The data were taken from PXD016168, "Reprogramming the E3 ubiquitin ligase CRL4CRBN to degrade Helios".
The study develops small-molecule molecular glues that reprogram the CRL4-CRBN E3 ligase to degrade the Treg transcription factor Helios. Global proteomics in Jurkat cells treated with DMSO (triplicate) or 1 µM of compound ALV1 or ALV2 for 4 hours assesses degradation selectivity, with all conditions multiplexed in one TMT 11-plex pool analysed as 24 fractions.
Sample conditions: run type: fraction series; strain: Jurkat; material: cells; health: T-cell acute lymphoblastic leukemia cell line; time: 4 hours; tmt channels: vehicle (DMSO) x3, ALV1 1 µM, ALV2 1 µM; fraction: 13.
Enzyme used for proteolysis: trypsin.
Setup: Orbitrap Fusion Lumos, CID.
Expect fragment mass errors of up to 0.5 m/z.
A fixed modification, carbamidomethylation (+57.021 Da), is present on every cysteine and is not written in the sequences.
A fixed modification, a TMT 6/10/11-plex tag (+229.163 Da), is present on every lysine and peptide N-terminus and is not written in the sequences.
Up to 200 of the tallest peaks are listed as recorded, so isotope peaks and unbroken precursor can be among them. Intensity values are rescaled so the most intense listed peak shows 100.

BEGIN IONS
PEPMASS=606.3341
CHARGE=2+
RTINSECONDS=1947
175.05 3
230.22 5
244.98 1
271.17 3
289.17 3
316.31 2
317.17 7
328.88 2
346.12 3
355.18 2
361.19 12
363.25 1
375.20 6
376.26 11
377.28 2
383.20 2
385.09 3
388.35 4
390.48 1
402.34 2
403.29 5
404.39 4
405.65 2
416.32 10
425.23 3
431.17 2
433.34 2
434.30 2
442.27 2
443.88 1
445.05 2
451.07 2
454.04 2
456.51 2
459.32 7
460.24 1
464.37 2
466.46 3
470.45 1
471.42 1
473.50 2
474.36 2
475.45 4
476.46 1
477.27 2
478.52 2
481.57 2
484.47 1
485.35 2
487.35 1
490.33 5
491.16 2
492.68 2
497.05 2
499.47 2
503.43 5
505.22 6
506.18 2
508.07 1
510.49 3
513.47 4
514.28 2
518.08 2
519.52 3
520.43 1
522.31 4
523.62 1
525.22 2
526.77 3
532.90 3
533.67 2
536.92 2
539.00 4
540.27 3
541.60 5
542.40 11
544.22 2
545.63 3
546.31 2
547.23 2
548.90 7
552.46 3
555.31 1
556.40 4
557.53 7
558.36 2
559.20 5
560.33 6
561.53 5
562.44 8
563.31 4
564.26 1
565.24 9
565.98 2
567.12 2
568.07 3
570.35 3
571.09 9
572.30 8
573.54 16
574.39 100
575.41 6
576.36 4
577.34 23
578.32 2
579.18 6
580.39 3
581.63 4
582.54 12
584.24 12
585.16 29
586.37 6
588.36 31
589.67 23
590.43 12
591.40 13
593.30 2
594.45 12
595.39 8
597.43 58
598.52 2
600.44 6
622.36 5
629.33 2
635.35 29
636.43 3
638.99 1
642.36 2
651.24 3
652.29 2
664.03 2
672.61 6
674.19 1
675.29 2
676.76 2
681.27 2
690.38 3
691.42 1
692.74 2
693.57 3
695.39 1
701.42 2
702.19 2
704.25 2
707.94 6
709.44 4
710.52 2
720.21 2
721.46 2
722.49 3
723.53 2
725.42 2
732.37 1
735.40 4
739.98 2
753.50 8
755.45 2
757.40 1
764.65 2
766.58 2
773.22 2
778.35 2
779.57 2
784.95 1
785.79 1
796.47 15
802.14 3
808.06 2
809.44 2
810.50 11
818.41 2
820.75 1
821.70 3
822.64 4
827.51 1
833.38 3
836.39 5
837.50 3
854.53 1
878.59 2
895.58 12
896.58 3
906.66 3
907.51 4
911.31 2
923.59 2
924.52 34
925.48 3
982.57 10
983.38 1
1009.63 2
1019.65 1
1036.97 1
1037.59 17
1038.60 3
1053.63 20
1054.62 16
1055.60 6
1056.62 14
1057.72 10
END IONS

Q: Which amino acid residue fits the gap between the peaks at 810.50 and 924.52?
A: The spacing comes out at 114.02. That corresponds to asparagine (N), residue mass 114.04.

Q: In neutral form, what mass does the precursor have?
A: Neutral mass = 2 × (m/z − 1.00728) = 1210.654 Da.

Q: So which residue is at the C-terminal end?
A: Arginine, R.

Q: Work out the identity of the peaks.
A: {"459.32": "y4", "622.36": "y5 +Y", "709.44": "y6 +S", "796.47": "y7 +S", "895.58": "y8 +V", "416.32": "b2 +SV", "503.43": "b3 +S", "590.43": "b4 +S", "753.50": "b5 +Y", "810.50": "b6 +G", "924.52": "b7 +N", "1037.59": "b8 +I", "442.27": "y4-NH3", "907.51": "b7-NH3", "388.35": "a2", "475.45": "a3", "562.44": "a4", "597.43": "precursor-H2O 2+", "460.24": "y4 iso1", "710.52": "y6 iso1", "925.48": "b7 iso1", "1038.60": "b8 iso1"}

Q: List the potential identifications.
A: SVSSYGNIR
Posterior probability: 99%

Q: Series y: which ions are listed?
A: y4, y5, y6, y7 and y8.

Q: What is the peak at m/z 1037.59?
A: The peak at m/z 1037.59 comes from b8, that is, the first 8 residues (SVSSYGNI), charge 1+.